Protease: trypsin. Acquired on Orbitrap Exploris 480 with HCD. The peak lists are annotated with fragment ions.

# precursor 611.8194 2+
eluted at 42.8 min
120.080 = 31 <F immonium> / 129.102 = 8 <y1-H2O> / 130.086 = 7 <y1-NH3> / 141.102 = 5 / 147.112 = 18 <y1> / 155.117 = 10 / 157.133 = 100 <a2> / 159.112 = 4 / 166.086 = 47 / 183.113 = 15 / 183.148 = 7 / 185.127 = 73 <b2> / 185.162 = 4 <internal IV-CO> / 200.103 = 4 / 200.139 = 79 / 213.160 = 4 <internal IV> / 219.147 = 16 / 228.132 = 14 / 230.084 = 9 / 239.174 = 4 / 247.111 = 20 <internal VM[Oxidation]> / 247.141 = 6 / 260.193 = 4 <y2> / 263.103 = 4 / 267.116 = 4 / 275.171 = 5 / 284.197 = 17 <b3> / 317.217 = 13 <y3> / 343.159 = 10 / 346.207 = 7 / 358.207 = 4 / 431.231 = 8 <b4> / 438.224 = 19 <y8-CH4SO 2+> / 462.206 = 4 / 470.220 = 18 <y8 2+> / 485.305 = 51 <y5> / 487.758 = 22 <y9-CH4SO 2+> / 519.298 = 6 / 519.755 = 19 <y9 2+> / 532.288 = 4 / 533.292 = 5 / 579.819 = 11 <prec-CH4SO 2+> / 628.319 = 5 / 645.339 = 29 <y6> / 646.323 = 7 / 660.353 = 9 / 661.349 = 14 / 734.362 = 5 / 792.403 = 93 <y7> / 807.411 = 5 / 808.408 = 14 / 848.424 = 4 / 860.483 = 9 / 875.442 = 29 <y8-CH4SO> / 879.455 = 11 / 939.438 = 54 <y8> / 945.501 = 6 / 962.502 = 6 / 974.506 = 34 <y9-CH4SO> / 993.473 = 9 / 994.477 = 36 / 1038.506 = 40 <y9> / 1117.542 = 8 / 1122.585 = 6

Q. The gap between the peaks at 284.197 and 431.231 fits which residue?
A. The spacing comes out at 147.034. That corresponds to methionine (M) with oxidation, residue mass 147.035.

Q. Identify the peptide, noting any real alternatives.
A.
  AIVM[Oxidation]FC[Carbamidomethyl]PAGLK (99%)

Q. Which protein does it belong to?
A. Chondroitin proteoglycan-2 (cpg-2, P41996), residues 332 to 342.